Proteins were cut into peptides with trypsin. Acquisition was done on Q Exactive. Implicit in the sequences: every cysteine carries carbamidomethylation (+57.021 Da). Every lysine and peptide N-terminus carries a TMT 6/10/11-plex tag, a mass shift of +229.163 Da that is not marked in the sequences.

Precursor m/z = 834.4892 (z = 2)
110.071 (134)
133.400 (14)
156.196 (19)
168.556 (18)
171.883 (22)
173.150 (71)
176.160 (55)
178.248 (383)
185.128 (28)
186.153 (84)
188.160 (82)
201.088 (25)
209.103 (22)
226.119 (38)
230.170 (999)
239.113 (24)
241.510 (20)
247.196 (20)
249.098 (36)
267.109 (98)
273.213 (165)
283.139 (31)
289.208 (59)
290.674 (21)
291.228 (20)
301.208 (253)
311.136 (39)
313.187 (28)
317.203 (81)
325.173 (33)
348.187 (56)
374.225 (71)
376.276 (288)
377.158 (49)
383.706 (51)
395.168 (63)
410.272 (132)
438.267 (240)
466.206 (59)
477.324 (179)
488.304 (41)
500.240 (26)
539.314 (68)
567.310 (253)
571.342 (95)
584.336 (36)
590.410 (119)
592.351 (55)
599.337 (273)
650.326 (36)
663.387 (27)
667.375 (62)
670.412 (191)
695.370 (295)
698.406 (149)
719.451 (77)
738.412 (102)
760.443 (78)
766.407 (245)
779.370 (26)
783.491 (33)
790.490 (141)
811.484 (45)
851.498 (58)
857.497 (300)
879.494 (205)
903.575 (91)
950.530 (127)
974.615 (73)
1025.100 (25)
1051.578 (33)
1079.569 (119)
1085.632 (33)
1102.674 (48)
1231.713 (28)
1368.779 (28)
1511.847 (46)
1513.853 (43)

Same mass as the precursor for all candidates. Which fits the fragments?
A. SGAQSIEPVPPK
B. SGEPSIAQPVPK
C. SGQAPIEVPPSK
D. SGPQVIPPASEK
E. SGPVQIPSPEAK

The answer is D, SGPQVIPPASEK. Matched b and y ions per candidate: 3 for A, 3 for B, 3 for C, 10 for D and 7 for E.

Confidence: 0.99
Fragment annotation:
376.276 y(1)
592.351 y(3)
663.387 y(4)
760.443 y(5)
857.497 y(6)
317.203 b(1)
374.225 b(2)
599.337 b(4)
698.406 b(5)
811.484 b(6)
289.208 a(1)
571.342 a(4)
670.412 a(5)
783.491 a(6)
230.170 cleaved tag